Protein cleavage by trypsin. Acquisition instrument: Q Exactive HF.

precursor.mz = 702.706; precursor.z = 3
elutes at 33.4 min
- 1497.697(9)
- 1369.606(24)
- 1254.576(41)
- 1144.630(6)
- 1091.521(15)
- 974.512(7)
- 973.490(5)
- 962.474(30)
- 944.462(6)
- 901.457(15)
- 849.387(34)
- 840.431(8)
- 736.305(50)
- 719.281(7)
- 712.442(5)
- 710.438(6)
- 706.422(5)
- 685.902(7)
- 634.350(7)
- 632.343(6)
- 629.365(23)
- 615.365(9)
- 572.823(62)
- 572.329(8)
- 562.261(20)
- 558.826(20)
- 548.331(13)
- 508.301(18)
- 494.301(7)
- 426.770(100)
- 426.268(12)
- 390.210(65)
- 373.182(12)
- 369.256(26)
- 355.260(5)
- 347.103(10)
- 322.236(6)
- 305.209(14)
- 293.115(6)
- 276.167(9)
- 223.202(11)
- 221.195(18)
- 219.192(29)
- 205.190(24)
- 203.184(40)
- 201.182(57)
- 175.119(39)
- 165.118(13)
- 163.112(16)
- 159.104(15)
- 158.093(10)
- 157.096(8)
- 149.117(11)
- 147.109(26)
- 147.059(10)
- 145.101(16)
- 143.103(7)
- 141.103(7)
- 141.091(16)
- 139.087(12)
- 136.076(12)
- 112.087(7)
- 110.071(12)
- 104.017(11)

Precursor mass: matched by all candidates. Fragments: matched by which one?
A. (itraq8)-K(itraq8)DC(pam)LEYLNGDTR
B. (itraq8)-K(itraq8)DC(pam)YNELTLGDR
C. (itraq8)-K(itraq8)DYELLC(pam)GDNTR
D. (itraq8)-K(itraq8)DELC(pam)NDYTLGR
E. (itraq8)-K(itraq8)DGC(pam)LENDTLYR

Which one? C, (itraq8)-K(itraq8)DYELLC(pam)GDNTR.

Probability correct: 0.90
Ions assigned:
ion	m/z
b2^2	426.77
y3	390.21
b4^2	572.82
y6	736.31
y10	1254.58
y1	175.12
y7	849.39
y8	962.47
b1^2	369.26
y11	1369.61
b5^2	629.37
y5	562.26
b3^2	508.30
y9	1091.52
imm Y	136.08
y3-NH3	373.18
y1-NH3	158.09
internal-C(pam)GD	347.10
y2	276.17
b6^2	685.90
imm R-NH3	112.09
y6-NH3	719.28
internal-YE	293.12
b4	1144.63
y8-H2O	944.46